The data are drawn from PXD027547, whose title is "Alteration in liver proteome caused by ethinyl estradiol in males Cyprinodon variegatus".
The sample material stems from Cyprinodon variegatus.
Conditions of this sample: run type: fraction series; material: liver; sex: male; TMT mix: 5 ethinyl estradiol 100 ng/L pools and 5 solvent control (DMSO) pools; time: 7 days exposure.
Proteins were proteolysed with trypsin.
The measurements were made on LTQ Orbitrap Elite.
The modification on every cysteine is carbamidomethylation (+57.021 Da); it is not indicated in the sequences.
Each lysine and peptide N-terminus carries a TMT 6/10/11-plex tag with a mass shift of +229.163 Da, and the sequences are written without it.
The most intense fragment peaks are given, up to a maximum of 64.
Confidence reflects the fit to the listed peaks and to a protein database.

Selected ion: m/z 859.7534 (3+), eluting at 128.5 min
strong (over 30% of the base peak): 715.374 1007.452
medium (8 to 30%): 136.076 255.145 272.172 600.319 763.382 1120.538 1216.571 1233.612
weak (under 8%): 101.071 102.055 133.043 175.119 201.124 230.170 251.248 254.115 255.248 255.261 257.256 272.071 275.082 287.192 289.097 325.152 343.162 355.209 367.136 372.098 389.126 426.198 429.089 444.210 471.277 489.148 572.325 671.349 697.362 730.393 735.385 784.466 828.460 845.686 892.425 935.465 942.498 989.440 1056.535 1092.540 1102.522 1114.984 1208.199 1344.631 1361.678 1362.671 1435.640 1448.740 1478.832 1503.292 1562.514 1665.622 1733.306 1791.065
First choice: GPSEYEDILQCNNLPSSATPR, very strong, 99%
Modified residues: only the fixed ones | Chemical formula: C106[13C]4H174N29[15N]O39S | Calculated monoisotopic mass: 2576.2380 Da | Share of listed intensity explained: 81% | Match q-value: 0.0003
Peak labels: 1007.452 -> b7; 715.374 -> y7; 600.319 -> b4; 272.172 -> y2; 1120.538 -> b8; 763.382 -> b5; 1216.571 -> y11; 1233.612 -> b9; 255.145 -> y2-NH3; 136.076 -> immonium Y; 175.119 -> y1; 697.362 -> y7-H2O; 230.170 -> whole tag; 892.425 -> b6; 572.325 -> a4; 1056.535 -> y10; 471.277 -> b3; 1344.631 -> y12; 275.082 -> internal CN; 133.043 -> immonium C(cam); 389.126 -> internal CNN; 735.385 -> a5; 102.055 -> immonium E; 355.209 -> y3-H2O; 1092.540 -> a8; 343.162 -> internal PSSA; 828.460 -> y8; 942.498 -> y9; 287.192 -> b1; 101.071 -> immonium Q; 444.210 -> internal PSSAT; 1362.671 -> b10+i; 1102.522 -> b8-H2O; 1361.678 -> b10; 989.440 -> b7-H2O; 289.097 -> internal QC